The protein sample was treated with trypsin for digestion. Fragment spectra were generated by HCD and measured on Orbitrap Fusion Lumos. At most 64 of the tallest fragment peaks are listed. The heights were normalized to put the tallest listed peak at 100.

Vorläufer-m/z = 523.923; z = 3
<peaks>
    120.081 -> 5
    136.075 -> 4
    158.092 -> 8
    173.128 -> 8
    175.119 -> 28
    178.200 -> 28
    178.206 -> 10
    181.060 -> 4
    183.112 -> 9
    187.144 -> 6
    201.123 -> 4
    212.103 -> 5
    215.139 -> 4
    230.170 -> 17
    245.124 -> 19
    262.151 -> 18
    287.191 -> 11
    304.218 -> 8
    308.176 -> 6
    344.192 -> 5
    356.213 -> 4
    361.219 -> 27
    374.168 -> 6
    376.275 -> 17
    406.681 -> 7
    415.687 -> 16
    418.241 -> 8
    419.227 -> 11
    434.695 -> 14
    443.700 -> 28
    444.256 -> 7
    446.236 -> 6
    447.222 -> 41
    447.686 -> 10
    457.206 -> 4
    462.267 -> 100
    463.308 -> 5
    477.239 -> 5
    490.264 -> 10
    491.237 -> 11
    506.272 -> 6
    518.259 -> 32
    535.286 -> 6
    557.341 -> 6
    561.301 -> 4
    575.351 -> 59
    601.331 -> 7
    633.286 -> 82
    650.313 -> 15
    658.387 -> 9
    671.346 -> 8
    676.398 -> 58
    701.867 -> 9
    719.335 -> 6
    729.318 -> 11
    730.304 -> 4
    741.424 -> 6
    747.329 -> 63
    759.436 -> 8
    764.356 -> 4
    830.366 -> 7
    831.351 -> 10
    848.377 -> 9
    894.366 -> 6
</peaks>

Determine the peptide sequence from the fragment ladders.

The neutral mass is 1568.747 Da for the 3+ precursor at m/z 523.923.

Stepping through the y ions from the C-terminus, beginning from water plus a proton (19.018):
y1 175.119: +156.101 = R
y2 262.151: +87.032 = S
y3 361.219: +99.068 = V
y4 462.267: +101.048 = T
y5 575.351: +113.084 = L/I
y6 676.398: +101.047 = T
Subtracting the last y ion from MH+: 893.36 = a gap, left open

b series, read from the N-terminus, beginning at a proton (1.007):
b1 287.191: +286.184 = G with the terminal +229.16
b2 447.222: +160.031 = C(+57.02)
b3 518.259: +71.037 = A
b4 633.286: +115.027 = D
b5 747.329: +114.043 = N
b6 894.366: +147.037 = M(+15.99)

We match the spectrum to (+229.16)-GC(+57.02)ADNM(+15.99)TLTVSR, calculated mass 1568.749 Da. The steps do not tell L from I, so the letters chosen there are not shown by the ladders.

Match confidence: 99%
Peak identities: 175.119 [y1], 262.151 [y2], 361.219 [y3], 462.267 [y4], 575.351 [y5], 676.398 [y6], 287.191 [b1], 447.222 [b2], 518.259 [b3], 633.286 [b4], 747.329 [b5], 894.366 [b6], 158.092 [y1-17], 245.124 [y2-17], 344.192 [y3-17], 444.256 [y4-18], 557.341 [y5-18], 658.387 [y6-18], 759.436 [y7-64], 729.318 [b5-18], 730.304 [b5-17], 830.366 [b6-64], 419.227 [a2], 490.264 [a3], 719.335 [a5], 173.128 [int. TV-28], 183.112 [int. TV-18], 187.144 [int. TL-28], 201.123 [int. TV], 215.139 [int. TL], 230.170 [cleaved tag]